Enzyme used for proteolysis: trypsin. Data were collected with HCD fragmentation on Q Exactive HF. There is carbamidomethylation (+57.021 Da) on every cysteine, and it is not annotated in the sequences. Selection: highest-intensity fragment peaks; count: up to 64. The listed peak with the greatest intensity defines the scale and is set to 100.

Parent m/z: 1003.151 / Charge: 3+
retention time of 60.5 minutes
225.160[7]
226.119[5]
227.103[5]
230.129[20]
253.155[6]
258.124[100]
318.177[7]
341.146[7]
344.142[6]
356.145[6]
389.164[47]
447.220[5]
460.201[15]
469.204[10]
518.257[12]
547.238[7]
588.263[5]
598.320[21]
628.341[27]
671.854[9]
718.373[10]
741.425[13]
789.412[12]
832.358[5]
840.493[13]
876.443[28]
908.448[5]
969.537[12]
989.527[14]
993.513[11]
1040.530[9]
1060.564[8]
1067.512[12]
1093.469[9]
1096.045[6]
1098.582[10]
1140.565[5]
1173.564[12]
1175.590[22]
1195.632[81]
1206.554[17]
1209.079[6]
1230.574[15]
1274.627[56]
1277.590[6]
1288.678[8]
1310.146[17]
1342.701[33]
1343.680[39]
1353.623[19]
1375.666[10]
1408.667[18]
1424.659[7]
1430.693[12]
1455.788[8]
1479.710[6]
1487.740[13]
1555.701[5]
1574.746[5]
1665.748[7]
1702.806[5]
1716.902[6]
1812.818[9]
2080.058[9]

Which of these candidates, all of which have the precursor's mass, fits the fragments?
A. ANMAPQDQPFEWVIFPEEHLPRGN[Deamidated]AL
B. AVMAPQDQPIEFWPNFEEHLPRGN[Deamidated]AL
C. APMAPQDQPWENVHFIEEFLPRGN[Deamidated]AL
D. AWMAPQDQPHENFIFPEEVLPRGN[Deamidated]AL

D, peptide AWMAPQDQPHENFIFPEEVLPRGN[Deamidated]AL.

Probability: 0.90
Annotated peaks: 628.341 (y(6)) | 741.425 (y(7)) | 840.493 (y(8)) | 969.537 (y(9)) | 1098.582 (y(10)) | 1195.632 (y(11)) | 598.320 (y(11)++) | 1342.701 (y(12)) | 671.854 (y(12)++) | 1455.788 (y(13)) | 1716.902 (y(15)) | 2080.058 (y(18)) | 1040.530 (y(18)++) | 1274.627 (y(22)++) | 1310.146 (y(23)++) | 1375.666 (y(24)++) | 258.124 (b(2)) | 389.164 (b(3)) | 460.201 (b(4)) | 1665.748 (b(14)) | 1812.818 (b(15)) | 1096.045 (y(19)-NH3++) | 1230.574 (b(21)-NH3++) | 230.129 (a(2)) | 226.119 (internal PQ) | 227.103 (internal PE) | 341.146 (internal PQD) | 356.145 (internal PEE) | 469.204 (internal PQDQ)